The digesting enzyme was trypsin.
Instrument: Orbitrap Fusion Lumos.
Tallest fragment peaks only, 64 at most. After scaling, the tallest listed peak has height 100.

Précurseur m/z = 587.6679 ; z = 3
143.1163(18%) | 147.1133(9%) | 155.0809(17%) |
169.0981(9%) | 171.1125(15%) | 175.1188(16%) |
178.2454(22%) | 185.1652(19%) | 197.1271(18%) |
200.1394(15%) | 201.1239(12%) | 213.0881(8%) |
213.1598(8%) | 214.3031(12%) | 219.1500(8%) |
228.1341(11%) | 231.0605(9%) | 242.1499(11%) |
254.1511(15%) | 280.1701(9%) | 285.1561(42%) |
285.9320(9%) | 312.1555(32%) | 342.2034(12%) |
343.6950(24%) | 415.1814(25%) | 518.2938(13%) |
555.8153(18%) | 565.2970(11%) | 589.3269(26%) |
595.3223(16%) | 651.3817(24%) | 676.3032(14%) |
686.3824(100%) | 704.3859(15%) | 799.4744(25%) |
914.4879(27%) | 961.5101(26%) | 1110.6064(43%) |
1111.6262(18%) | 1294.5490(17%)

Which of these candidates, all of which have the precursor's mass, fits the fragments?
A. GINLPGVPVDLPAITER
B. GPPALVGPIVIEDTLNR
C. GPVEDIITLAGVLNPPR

GINLPGVPVDLPAITER, labeled A. Totals of matched b and y ions: 12 for A, 2 for B and 3 for C.

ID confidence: 99%
Annotation: {"175.1188": "y1", "518.2938": "y4", "589.3269": "y5", "686.3824": "y6", "343.6950": "y6²⁺", "799.4744": "y7", "914.4879": "y8", "1110.6064": "y10", "555.8153": "y10²⁺", "171.1125": "b2", "285.1561": "b3", "651.3817": "b7", "143.1163": "a2", "155.0809": "internal PG", "169.0981": "internal PA", "197.1271": "internal VP", "200.1394": "internal IN-CO", "228.1341": "internal IN", "254.1511": "internal PGV", "312.1555": "internal PVD", "565.2970": "internal PGVPVD"}